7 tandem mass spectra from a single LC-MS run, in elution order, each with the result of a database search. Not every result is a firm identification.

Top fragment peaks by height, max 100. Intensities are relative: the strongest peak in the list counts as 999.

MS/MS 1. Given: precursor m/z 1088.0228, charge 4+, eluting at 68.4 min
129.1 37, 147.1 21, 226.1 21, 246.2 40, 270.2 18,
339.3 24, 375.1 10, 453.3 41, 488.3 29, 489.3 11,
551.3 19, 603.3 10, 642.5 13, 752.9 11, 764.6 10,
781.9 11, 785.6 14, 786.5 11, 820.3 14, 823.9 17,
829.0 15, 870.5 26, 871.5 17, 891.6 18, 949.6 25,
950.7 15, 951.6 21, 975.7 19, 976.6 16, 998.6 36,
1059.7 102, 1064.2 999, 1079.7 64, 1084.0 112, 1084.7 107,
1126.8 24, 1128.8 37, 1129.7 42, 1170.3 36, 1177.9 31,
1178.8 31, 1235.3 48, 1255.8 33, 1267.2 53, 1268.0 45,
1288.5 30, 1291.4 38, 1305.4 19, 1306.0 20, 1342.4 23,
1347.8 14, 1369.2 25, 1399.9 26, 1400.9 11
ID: RLS(ph)NPPVENSSYKNDDDEDVIILEENSTPKPAVDLEVK (35%) / RLSNPPVENS(ph)SYKNDDDEDVIILEENSTPKPAVDLEVK (15%) / RLSNPPVENSS(ph)YKNDDDEDVIILEENSTPKPAVDLEVK (15%) / RLSNPPVENSSY(ph)KNDDDEDVIILEENSTPKPAVDLEVK (10%) / none of these (25%)
Peak assignments, taking the likeliest candidate: 147.1: y(1) +K, 246.2: y(2) +V, 488.3: y(4) +LE, 870.5: y(8), 998.6: y(9) +K, 1342.4: y(24)^2, 1267.2: y(34)^3, 1177.9: b(20)^2, 1291.4: b(22)^2 +II, 339.3: b(3)-H3PO4, 453.3: b(4)-H3PO4, 1079.7: b(19)-H3PO4^2, 1369.2: b(37)-H3PO4^3, 489.3: y(4) M+1, 871.5: y(8) M+1

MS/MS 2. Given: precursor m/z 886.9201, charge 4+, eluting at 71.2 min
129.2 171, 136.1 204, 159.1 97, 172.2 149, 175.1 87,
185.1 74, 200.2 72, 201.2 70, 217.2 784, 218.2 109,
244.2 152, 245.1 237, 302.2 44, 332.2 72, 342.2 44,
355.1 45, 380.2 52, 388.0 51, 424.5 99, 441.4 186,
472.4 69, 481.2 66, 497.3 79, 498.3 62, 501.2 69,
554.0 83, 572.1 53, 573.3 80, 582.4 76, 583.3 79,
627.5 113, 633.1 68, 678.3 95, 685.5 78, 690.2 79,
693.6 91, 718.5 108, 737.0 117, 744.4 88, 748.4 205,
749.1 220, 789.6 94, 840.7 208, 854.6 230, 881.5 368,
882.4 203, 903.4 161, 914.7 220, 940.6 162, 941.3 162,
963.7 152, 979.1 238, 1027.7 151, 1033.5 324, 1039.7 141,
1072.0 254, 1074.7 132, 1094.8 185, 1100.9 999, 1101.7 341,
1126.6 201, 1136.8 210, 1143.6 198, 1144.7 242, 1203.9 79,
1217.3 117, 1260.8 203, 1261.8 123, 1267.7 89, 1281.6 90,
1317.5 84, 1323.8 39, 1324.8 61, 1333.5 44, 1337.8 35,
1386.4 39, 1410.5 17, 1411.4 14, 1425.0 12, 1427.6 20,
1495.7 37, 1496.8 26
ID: MLSDYDWINAEKHLFGQPNSAYDFKTNNPK picked at isotope +1 (60%) / MLSDYDWIN(deam)AEKHLFGQPNSAYDFKTNNPK (35%)
Peak assignments, taking the likeliest candidate: 244.2: y(2) +PK, 472.4: y(4) +NN, 573.3: y(5) +T, 963.7: y(8) +DFK, 1126.6: y(9) +Y, 1495.7: y(13), 914.7: y(16)^2 +FGQ, 1039.7: y(18)^2 +HL, 693.6: y(18)^3, 1203.9: y(21)^2 +AEK, 1260.8: y(22)^2 +N, 1317.5: y(23)^2 +I, 940.6: y(24)^3 +W, 979.1: y(25)^3 +D, 1033.5: y(26)^3 +Y, 245.1: b(2) +ML, 332.2: b(3) +S, 129.2: y(1)-H2O, 1267.7: y(11)-NH3, 217.2: a(2), 840.7: y(15)^2 or y(22)^3, 1100.9: y(28)^3 or b(28)^3, 136.1: imm Y, 159.1: imm W, 1496.8: y(13) M+1

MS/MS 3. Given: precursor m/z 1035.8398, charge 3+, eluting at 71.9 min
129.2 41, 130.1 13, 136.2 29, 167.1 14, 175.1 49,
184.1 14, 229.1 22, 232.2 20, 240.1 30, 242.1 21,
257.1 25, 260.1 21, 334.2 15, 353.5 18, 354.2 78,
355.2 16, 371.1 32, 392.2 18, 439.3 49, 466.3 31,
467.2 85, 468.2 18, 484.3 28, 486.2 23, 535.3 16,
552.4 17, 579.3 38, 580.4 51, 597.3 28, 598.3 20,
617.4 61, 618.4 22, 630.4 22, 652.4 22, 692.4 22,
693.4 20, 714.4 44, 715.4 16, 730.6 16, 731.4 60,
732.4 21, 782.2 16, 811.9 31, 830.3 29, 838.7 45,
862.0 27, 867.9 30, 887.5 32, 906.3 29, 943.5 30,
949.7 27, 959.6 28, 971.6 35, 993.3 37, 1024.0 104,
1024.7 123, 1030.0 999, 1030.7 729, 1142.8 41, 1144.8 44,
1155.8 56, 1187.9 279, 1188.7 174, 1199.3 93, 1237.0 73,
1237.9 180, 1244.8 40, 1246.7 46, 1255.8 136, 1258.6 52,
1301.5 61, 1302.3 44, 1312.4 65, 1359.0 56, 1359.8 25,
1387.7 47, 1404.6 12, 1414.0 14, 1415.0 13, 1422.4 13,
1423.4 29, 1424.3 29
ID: QMEDKVSQLEIELEEERTN(deam)ADLLSER (35%) / QMEDKVSQLEIELEEERTNADLLSER picked at isotope +1 (5%) / none of these (60%)
Peak assignments, taking the likeliest candidate: 175.1: y(1) +R, 617.4: y(5), 838.7: y(14)^2, 959.6: y(16)^2 +IE, 1024.0: y(17)^2 +E, 1144.8: y(19)^2 +QL, 1237.9: y(21)^2 +VS, 260.1: b(2) +QM, 731.4: b(6), 242.1: b(2)-H2O, 371.1: b(3)-H2O, 1187.9: b(20)^2 or y(20)^2, 1030.0: prec-H2O^3, 618.4: y(5) M+1

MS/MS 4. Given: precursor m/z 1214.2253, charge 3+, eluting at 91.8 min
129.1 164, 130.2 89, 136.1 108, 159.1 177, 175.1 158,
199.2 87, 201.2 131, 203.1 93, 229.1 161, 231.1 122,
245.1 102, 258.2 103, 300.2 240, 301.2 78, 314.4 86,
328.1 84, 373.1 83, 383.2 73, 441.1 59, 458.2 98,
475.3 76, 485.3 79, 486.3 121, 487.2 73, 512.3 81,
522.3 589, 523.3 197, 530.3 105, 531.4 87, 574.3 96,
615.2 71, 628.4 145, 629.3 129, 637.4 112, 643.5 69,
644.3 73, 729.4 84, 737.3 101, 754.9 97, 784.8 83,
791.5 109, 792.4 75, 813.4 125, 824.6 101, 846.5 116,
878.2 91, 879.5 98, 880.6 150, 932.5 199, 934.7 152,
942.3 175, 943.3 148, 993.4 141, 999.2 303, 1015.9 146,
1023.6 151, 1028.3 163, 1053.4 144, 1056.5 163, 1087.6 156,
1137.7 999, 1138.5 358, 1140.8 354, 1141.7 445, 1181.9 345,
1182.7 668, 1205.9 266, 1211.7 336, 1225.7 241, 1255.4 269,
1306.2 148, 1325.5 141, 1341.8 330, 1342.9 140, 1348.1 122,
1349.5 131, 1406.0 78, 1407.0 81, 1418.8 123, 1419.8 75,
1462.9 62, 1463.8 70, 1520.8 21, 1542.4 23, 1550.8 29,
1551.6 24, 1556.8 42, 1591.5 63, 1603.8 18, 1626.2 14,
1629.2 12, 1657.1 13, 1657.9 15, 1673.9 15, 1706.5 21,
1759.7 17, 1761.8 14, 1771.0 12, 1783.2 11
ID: TEPMAWNETADLGLDIGAQ(deam)GEALGYRQDDPSYR (60%) / TEPMAWNETADLGLDIGAQGEALGYRQ(deam)DDPSYR (30%)
Peak assignments, taking the likeliest candidate: 175.1: y(1) +R, 522.3: y(4) +PSY, 637.4: y(5) +D, 880.6: y(7) +QD, 999.2: y(18)^2, 1056.5: y(19)^2 +D, 1141.7: y(21)^2 +GL, 1255.4: y(23)^2 +DL, 1341.8: y(25)^2 +TA, 1406.0: y(26)^2 +E, 1137.7: y(31)^3, 231.1: b(2) +TE, 328.1: b(3) +P, 530.3: b(5) +MA, 879.5: b(16)^2, 441.1: b(4)-H2O, 512.3: b(5)-H2O, 813.4: b(7)-NH3, 934.7: b(18)-H2O^2, 203.1: a(2), 300.2: a(3), 942.3: y(17)^2 or b(8)-NH3, 136.1: imm Y, 159.1: imm W, 523.3: y(4) M+1

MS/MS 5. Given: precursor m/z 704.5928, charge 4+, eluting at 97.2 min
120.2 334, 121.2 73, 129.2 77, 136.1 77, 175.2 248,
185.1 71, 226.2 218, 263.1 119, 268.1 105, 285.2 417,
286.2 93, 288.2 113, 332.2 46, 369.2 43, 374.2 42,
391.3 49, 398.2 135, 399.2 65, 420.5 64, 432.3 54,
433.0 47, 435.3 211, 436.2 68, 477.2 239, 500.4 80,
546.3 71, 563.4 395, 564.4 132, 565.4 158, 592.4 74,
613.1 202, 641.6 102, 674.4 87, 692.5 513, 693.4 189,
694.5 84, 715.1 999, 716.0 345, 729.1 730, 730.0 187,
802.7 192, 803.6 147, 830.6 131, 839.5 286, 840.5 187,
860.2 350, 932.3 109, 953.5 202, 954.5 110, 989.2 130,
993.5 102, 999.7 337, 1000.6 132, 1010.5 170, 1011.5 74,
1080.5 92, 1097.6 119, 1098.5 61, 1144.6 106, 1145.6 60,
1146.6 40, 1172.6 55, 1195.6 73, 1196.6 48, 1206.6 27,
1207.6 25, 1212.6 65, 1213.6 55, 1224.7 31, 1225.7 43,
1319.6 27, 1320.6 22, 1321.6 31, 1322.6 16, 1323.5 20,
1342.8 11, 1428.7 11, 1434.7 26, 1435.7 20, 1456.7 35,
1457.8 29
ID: FHLDLTHPVED(-h2o)GIFDSGNFEQFLR (40%) / FHLDLTHPVE(-h2o)DGIFDSGNFEQFLR (25%) / FHLD(-h2o)LTHPVEDGIFDSGNFEQFLR (15%) / FHLDLT(-h2o)HPVEDGIFDSGNFEQFLR (10%) / none of these (10%)
Peak assignments, taking the likeliest candidate: 175.2: y(1) +R, 288.2: y(2) +L, 435.3: y(3) +F, 563.4: y(4) +Q, 692.5: y(5) +E, 839.5: y(6) +F, 420.5: y(6)^2, 953.5: y(7) +N, 477.2: y(7)^2, 1010.5: y(8) +G, 1097.6: y(9) +S, 1212.6: y(10) +D, 285.2: b(2) +FH, 398.2: b(3) +L, 433.0: b(7)^2, 1456.7: b(13), 729.1: b(13)^2, 802.7: b(14)^2 +F, 860.2: b(15)^2 +D, 932.3: b(17)^2 +SG, 989.2: b(18)^2 +N, 546.3: y(4)-NH3, 674.4: y(5)-H2O, 993.5: y(8)-NH3, 1080.5: y(9)-NH3, 1195.6: y(10)-NH3, 268.1: b(2)-NH3, 120.2: imm F, 436.2: y(3) M+1, 564.4: y(4) M+1, 693.4: y(5) M+1, 840.5: y(6) M+1, 954.5: y(7) M+1, 1011.5: y(8) M+1, 1098.5: y(9) M+1, 1196.6: y(10)-NH3 M+1, 1213.6: y(10) M+1, 1457.8: b(13) M+1

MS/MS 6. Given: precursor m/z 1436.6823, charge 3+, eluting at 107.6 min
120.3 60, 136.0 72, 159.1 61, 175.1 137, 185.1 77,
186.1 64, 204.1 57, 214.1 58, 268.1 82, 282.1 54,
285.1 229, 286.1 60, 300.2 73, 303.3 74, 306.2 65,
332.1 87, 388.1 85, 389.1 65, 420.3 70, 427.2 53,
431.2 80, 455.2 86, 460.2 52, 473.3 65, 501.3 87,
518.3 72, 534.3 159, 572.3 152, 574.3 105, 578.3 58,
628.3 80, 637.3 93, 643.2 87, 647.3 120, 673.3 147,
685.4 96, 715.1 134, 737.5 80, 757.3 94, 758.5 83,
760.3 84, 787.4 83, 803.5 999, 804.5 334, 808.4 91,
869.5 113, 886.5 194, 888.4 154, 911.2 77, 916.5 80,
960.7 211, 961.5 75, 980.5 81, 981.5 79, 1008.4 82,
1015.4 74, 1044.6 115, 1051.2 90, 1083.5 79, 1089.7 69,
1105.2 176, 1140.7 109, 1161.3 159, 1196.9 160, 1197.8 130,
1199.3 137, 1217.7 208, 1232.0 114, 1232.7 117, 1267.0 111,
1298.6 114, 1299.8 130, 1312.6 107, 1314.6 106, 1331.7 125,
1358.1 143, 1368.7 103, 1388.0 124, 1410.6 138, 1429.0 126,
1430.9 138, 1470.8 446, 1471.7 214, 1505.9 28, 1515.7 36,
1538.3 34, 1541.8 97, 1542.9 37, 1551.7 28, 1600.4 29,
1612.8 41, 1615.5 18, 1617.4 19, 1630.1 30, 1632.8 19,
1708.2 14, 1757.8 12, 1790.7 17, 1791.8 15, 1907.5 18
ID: FHSTYEELTGWLREAEEELAASGGQSPTGEQIPQFQQR picked at isotope +1 (50%) / none of these (50%)
Peak assignments: 175.1: y(1) +R, 303.3: y(2) +Q, 431.2: y(3) +Q, 578.3: y(4) +F, 803.5: y(6) +PQ, 916.5: y(7) +I, 1044.6: y(8) +Q, 1331.7: y(11) +TGE, 715.1: y(12)^2 +P, 1515.7: y(13) +S, 1757.8: y(16) +GGQ, 1600.4: y(29)^2, 1312.6: y(35)^3, 285.1: b(2) +FH, 473.3: b(4) +ST, 911.2: b(15)^2, 1161.3: b(19)^2, 1196.9: b(20)^2 +A, 1232.0: b(21)^2 +A, 960.7: b(26)^3, 1314.6: y(11)-NH3, 455.2: b(4)-H2O, 136.0: imm Y, 159.1: imm W, 804.5: y(6) M+1

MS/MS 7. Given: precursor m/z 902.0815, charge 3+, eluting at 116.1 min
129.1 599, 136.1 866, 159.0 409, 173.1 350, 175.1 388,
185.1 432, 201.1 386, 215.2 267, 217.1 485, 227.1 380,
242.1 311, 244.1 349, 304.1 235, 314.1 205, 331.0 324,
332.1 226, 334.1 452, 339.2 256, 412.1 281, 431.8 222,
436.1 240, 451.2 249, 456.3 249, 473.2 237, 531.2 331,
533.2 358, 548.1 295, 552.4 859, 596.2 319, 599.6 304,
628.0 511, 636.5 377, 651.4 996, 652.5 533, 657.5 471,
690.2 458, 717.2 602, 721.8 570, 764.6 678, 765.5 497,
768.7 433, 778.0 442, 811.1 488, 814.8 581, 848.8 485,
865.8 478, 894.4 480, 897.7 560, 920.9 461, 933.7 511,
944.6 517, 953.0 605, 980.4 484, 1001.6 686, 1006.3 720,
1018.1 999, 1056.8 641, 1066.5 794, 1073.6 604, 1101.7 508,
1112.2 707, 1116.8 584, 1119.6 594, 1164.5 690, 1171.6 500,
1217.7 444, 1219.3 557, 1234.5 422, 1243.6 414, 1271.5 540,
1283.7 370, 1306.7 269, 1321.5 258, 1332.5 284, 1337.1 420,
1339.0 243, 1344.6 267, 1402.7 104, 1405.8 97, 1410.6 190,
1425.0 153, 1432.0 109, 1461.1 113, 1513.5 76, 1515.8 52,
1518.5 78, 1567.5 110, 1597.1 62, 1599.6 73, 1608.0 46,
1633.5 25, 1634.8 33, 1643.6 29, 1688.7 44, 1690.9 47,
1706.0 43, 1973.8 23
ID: GEFYVIEYAACDATYNEIVTFER picked at isotope +1 (95%)
Chemical formula: C123H175N27O40S
Bond coverage: 11 of 22
Order not shown by the fragments: G1-F3, Y4-E7, A9-A13, T14-Y15, N16-E17
Peak assignments: 175.1: y(1) +R, 304.1: y(2) +E, 451.2: y(3) +F, 552.4: y(4) +T, 651.4: y(5) +V, 764.6: y(6) +I, 636.5: y(10)^2, 933.7: y(16)^2, 334.1: b(3) +GEF, 1001.6: b(8), 717.2: b(13)^2, 848.8: b(15)^2 +TY, 1515.8: b(14)-H2O, 1018.1: b(18)-H2O^2, 136.1: imm Y, 652.5: y(5) M+1

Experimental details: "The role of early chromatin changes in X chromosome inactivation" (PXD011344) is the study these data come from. The origin of the sample is Mus musculus. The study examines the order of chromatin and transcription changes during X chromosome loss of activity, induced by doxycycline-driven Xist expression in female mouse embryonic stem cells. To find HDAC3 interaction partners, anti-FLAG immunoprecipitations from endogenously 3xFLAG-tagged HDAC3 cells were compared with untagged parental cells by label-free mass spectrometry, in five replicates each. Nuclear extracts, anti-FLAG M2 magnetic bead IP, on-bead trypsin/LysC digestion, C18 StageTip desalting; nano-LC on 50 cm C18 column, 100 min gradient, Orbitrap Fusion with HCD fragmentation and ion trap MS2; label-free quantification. Sample conditions: strain: TX1072 female embryonic stem cell line or derived clone; material: embryonic stem cell nuclear extract; extract: anti-FLAG immunoprecipitation, on-bead digest. Cleavage enzyme: trypsin. Spectra were acquired by HCD fragmentation; the instrument was Orbitrap Fusion. The fragment scans are low resolution (about ±0.5 m/z).